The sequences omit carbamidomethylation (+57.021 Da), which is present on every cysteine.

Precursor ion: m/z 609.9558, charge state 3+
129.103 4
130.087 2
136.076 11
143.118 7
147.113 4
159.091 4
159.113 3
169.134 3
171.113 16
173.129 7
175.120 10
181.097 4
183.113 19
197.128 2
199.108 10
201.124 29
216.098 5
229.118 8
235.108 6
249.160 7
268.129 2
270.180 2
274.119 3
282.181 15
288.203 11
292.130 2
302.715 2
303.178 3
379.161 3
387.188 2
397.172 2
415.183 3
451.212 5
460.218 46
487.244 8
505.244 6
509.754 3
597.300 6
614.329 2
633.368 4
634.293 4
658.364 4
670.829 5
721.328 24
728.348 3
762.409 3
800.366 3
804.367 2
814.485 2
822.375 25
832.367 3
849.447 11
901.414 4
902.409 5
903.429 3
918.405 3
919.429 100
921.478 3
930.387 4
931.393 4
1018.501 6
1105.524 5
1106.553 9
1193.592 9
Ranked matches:
1) LDSGN[+0.9840]FSWASEQTTRK 98%
Calculated monoisotopic mass: 1826.8435 Da
Bonds covered: 9 of 15
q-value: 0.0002
Protein's organism: Caenorhabditis elegans
Neutral mass: 1826.846 Da
Residues whose order the peaks leave open: L1-D2, S3-G4, W8-A9, Q12-R15
Fragment ions:
147.113 y1
633.368 y5
762.409 y6
849.447 y7
1106.553 y9
1193.592 y10
597.300 y10²⁺
670.829 y11²⁺
728.348 y12²⁺
800.366 y14²⁺
229.118 b2
129.103 y1-H2O
130.087 y1-NH3
832.367 b15-H2O²⁺
201.124 a2
159.091 immonium W

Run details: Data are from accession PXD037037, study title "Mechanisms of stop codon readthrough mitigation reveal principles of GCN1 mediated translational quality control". Species listed for the study: Caenorhabditis elegans and Homo sapiens. Proteins were proteolysed with trypsin. Which instrument and fragmentation? Q Exactive HF and HCD.